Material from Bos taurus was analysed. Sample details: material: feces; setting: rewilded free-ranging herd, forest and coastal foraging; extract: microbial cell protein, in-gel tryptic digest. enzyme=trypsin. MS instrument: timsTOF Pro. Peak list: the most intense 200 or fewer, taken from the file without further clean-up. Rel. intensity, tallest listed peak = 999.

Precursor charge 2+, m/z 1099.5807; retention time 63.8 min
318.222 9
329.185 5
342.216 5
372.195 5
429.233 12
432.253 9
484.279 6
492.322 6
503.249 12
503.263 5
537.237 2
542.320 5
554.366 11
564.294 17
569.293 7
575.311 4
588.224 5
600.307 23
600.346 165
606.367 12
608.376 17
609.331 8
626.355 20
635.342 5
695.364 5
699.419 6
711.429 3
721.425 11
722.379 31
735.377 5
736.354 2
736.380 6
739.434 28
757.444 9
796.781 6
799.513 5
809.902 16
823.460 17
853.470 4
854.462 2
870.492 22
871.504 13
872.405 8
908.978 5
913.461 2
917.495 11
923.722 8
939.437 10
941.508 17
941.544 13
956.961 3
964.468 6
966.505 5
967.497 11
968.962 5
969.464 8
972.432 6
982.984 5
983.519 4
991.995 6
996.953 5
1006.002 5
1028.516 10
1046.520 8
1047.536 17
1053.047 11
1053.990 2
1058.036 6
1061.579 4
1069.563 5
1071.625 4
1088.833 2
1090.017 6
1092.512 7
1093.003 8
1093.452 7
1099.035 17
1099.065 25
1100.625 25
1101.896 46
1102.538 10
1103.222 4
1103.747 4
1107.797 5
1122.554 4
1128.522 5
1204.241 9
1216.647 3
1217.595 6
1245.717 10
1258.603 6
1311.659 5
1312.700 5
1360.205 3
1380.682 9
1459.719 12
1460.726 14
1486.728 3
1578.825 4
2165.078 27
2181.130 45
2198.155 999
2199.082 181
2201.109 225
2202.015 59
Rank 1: LGNVELINEFQANGVPASGIR - fairly high, 90%
PTMs: none
Formula: C96H156N28O31
Calculated mass: 2197.1491 Da
Precursor mass error: -1.0 ppm
Intensity explained: 53%
Bond coverage: 10 of 20
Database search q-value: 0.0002
Observed mass: 2197.147 Da
Ions assigned: 432.253: y4, 600.307: y12-NH3²⁺, 600.346: y6, 609.331: b6-NH3, 626.355: b6, 699.419: y7, 721.425: b7-H2O, 739.434: b7, 853.470: b8, 870.492: y9, 941.508: y10, 1006.002: y19-NH3²⁺, 1069.563: y11, 1216.647: y12, 1311.659: b12-NH3, 1459.719: y14, 1460.726: y14 M+1, 2198.155: precursor